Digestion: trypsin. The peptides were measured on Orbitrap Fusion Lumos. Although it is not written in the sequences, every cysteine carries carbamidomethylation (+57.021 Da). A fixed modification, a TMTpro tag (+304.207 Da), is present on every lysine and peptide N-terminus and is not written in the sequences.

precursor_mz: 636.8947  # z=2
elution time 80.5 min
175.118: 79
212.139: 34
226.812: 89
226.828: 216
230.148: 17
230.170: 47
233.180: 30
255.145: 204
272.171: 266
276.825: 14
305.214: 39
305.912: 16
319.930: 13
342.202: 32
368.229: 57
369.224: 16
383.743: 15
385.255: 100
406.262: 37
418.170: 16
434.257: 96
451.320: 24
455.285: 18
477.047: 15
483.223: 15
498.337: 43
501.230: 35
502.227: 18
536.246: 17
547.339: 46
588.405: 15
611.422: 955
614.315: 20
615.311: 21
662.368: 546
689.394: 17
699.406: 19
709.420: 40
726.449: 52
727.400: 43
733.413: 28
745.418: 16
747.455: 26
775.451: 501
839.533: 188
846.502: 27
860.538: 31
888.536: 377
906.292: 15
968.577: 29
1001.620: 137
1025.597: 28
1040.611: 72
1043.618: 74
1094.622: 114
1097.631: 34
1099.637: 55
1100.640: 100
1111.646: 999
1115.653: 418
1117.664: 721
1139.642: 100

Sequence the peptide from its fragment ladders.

The 2+ precursor ion, m/z 636.8947, has neutral mass 1271.775 Da.

y ions: C-terminus first, starting mass water plus a proton (19.018):
y1 175.118: +156.100 = R
y2 272.171: +97.053 = P
y3 385.255: +113.084 = L/I
y4 498.337: +113.082 = L/I
y5 611.422: +113.085 = L/I
y6 726.449: +115.027 = D
y7 839.533: +113.084 = L/I
From the last y ion to the intact peptide (MH+): 433.25 = E with the terminal +304.21

Beginning at a proton (1.007), read the b ions from the N-terminus:
b1 434.257: +433.250 = E with the terminal +304.21
b2 547.339: +113.082 = L/I
b3 662.368: +115.029 = D
b4 775.451: +113.083 = L/I
b5 888.536: +113.085 = L/I
b6 1001.620: +113.084 = L/I
Spacing between the final b ion and MH+ minus water: 253.15 = perhaps P + R (order unknown)

Peptide: ELDLIIPR | calculated mass: 1271.777 Da. Note that the steps do not separate L from I.

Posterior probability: 99%
Peak assignments:
175.118  y1
255.145  y2-NH3
272.171  y2
305.214  whole tag
342.202  internal-LDL
368.229  y3-NH3
385.255  y3
406.262  a1
434.257  b1
455.285  internal-LDLI
498.337  y4
547.339  b2
611.422  y5
662.368  b3
709.420  y6-NH3
726.449  y6
747.455  a4
775.451  b4
839.533  y7
860.538  a5
888.536  b5
1001.620  b6